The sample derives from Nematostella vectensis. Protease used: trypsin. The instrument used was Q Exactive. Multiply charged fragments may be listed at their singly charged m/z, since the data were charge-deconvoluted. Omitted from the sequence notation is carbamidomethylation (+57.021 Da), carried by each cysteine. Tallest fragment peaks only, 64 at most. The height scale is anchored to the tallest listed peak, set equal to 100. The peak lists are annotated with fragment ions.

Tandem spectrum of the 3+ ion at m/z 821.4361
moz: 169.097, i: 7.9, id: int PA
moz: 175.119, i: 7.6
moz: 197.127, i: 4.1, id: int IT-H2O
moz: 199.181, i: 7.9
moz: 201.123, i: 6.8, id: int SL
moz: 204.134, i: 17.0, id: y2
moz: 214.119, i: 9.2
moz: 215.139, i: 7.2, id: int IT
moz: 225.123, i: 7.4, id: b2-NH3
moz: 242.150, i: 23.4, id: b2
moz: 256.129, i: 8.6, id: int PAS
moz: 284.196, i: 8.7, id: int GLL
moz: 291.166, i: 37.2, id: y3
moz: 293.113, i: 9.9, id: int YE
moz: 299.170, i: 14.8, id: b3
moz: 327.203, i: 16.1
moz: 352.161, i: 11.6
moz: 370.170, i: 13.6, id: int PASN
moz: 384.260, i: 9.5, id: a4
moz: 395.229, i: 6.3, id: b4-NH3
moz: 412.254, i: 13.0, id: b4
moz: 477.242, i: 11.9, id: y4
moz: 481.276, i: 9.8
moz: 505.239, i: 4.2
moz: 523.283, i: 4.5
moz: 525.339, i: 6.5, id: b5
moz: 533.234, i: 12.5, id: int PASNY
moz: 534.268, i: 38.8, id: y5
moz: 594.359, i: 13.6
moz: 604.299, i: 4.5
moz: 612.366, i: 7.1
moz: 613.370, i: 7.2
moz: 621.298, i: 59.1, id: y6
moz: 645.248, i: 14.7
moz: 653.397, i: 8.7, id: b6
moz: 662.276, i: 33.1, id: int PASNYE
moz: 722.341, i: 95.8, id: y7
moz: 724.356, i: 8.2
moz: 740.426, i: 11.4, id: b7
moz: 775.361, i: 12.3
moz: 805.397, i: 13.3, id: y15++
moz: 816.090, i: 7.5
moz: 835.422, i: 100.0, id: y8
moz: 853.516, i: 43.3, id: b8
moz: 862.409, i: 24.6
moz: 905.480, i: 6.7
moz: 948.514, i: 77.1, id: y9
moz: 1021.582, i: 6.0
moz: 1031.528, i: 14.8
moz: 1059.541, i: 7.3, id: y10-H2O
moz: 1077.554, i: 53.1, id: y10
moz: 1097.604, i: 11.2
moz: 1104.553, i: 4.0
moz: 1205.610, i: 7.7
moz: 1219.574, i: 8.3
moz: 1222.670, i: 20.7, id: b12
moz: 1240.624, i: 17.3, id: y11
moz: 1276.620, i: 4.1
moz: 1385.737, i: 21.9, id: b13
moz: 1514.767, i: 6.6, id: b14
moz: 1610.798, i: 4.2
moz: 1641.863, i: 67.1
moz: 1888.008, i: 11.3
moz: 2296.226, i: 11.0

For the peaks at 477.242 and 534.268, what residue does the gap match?
The two peaks differ by 57.026; this matches glycine (G), residue mass 57.021.

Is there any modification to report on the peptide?
Modifications to report: none.

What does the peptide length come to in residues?
Number of residues: 23.

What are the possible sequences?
{"LQGLLQSLPASNYEIITSGWSGK": "confident"}

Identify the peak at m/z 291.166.
m/z 291.166 = y3; the last 3 residues (SGK), charge 1+.